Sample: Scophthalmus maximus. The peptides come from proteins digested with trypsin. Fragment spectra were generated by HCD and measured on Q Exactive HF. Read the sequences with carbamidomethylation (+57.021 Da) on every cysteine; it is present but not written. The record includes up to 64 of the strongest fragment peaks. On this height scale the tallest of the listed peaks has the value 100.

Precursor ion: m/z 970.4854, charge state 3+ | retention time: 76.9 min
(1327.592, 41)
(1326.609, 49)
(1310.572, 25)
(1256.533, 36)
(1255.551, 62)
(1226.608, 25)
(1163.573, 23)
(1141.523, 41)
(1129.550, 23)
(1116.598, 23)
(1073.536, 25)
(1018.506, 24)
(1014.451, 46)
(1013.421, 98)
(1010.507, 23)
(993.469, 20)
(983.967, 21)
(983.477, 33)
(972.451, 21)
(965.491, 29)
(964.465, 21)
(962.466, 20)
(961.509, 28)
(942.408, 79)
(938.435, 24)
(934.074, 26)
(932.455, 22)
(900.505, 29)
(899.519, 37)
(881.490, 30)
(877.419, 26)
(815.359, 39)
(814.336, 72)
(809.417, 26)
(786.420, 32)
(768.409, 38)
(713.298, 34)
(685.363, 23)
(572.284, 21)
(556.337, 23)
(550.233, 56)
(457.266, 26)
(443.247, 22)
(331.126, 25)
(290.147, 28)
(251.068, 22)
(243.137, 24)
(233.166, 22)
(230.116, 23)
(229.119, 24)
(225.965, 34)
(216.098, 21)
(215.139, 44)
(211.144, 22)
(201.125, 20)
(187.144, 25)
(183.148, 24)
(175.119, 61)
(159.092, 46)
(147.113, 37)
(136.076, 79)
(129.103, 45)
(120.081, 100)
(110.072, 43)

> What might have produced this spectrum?
1) ITLEVTELIQSQDLANQAQTYMEDR (confidence 90%)

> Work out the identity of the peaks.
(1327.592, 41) unassigned
(1326.609, 49) unassigned
(1310.572, 25) unassigned
(1256.533, 36) unassigned
(1255.551, 62) y10
(1226.608, 25) unassigned
(1163.573, 23) unassigned
(1141.523, 41) unassigned
(1129.550, 23) unassigned
(1116.598, 23) unassigned
(1073.536, 25) unassigned
(1018.506, 24) unassigned
(1014.451, 46) unassigned
(1013.421, 98) y8
(1010.507, 23) unassigned
(993.469, 20) unassigned
(983.967, 21) unassigned
(983.477, 33) unassigned
(972.451, 21) unassigned
(965.491, 29) unassigned
(964.465, 21) parent-H2O(3+)
(962.466, 20) unassigned
(961.509, 28) unassigned
(942.408, 79) y7
(938.435, 24) unassigned
(934.074, 26) unassigned
(932.455, 22) unassigned
(900.505, 29) unassigned
(899.519, 37) b8
(881.490, 30) b8-H2O
(877.419, 26) unassigned
(815.359, 39) unassigned
(814.336, 72) y6
(809.417, 26) unassigned
(786.420, 32) b7
(768.409, 38) b7-H2O
(713.298, 34) y5
(685.363, 23) unassigned
(572.284, 21) unassigned
(556.337, 23) b5
(550.233, 56) y4
(457.266, 26) b4
(443.247, 22) unassigned
(331.126, 25) int SQD
(290.147, 28) y2
(251.068, 22) unassigned
(243.137, 24) unassigned
(233.166, 22) unassigned
(230.116, 23) unassigned
(229.119, 24) unassigned
(225.965, 34) unassigned
(216.098, 21) unassigned
(215.139, 44) b2
(211.144, 22) unassigned
(201.125, 20) unassigned
(187.144, 25) a2
(183.148, 24) unassigned
(175.119, 61) y1
(159.092, 46) unassigned
(147.113, 37) unassigned
(136.076, 79) imm(Y)
(129.103, 45) unassigned
(120.081, 100) unassigned
(110.072, 43) unassigned

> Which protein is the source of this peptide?
Putative type-4 ice-structuring protein-like (LOC118291851, A0A2U9CZM5), residues 40 to 64.

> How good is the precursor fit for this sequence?
The calculated value is m/z 970.4781, and the resulting error is +7.5 ppm.